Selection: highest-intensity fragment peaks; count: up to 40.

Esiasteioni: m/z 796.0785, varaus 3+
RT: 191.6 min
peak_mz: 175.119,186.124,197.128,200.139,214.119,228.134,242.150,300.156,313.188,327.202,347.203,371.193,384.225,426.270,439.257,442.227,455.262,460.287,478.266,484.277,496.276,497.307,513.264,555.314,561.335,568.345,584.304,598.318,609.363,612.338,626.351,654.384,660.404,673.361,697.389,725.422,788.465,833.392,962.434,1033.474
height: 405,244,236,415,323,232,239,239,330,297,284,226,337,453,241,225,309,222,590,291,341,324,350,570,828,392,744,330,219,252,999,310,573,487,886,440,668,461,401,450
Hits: no reliable match
Observed mass: 2385.214 Da

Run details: The analysed material came from Taeniopygia guttata. Experimental condition: run type: fraction series; extract: RIPA buffer protein extract, SDS-PAGE in-gel tryptic digest. The peptides come from proteins digested with trypsin. Setup: Q Exactive, HCD.